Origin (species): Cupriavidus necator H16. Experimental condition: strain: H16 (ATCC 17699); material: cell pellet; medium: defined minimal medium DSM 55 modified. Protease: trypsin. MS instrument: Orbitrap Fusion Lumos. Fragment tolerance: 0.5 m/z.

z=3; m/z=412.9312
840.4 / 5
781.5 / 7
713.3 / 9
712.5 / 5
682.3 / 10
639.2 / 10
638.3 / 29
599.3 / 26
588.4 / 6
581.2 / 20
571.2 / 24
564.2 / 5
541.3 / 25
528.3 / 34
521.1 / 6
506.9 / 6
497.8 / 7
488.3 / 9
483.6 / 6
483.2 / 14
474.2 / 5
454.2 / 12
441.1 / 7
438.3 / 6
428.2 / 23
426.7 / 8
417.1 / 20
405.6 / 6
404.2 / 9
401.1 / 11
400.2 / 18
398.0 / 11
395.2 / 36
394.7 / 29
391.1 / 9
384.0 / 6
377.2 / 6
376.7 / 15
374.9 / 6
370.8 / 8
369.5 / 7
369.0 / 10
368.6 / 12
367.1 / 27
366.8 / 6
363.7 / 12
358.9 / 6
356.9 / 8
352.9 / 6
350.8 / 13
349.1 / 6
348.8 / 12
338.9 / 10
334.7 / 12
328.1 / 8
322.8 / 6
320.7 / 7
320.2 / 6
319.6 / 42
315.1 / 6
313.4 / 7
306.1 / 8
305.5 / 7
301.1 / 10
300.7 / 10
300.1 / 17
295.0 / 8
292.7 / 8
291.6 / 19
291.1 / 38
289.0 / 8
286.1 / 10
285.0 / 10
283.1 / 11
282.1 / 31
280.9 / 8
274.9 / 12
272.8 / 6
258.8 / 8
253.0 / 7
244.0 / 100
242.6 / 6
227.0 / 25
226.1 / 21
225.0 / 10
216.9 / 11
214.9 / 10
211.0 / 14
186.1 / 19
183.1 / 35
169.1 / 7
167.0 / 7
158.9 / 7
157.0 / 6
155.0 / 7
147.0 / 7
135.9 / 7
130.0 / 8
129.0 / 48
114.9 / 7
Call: SRVGKAPIALPK (prob. 99%)
Modified residues: none; Monoisotopic mass: 1235.7714 Da; Precursor mass error: +0.3 ppm; Cleavages seen: 6 of 11; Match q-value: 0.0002; Protein match: Large ribosomal subunit protein uL6 (rplF, Q0K634); Residues: 2-13; Observed mass: 1235.772 Da; Order not fixed by the main ion series: S1-G4, A9-P11
Fragment ions:
244.0,y2 or b2
129.0,y1-H2O
319.6,y6 2+
291.1,b6-H2O 2+
528.3,b5
638.3,y6
599.3,b6
227.0,b2-NH3 or y2-NH3
541.3,y5
428.2,y4
226.1,y2-H2O or b2-H2O
581.2,b6-H2O
400.2,b4
300.1,b6 2+
348.8,b7 2+
639.2,y6 isotope
147.0,y1